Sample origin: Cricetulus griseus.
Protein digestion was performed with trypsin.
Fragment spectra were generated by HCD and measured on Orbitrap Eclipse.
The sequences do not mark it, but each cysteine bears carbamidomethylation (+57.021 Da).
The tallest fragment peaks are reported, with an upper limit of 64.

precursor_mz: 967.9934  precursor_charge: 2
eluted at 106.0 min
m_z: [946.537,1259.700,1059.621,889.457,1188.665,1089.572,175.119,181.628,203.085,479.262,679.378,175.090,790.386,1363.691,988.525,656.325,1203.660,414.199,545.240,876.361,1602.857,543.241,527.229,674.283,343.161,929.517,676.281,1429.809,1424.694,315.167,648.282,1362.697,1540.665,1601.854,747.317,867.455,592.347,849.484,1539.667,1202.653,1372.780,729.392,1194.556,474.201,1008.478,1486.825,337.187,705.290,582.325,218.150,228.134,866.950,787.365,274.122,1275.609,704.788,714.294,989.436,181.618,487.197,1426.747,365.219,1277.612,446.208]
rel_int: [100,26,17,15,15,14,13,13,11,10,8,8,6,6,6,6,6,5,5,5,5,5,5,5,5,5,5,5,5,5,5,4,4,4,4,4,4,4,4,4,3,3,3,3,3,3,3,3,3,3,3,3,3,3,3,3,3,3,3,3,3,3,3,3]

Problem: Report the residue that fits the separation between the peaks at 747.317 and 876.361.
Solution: With a residue mass of 129.043, glutamate (E) matches the gap of 129.044.

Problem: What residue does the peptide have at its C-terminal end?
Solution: Lysine, i.e. K.

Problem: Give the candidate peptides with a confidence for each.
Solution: AMMN[+0.9840]GGLAEIPGLSINFAK - 0.99

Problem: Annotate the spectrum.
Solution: 218.150 = y2; 365.219 = y3; 479.262 = y4; 592.347 = y5; 679.378 = y6; 849.484 = y8; 946.537 = y9; 1059.621 = y10; 1188.665 = y11; 1259.700 = y12; 1372.780 = y13; 1429.809 = y14; 1486.825 = y15; 1601.854 = y16; 866.950 = y17 2+; 203.085 = b2; 676.281 = b7; 747.317 = b8; 876.361 = b9; 989.436 = b10; 929.517 = y9-NH3; 175.090 = a2; 648.282 = a7; 228.134 = int. IN; 315.167 = int. SIN; 343.161 = int. N[+0.9840]GGL; 582.325 = int. PGLSIN; 867.455 = y17 2+ isotope; 1602.857 = y16 isotope

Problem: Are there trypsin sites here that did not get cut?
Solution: There are none.

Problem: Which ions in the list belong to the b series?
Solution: b2, b7, b8, b9 and b10.

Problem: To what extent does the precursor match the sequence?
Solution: Compared with the calculated m/z (967.9894), the error amounts to +4.2 ppm.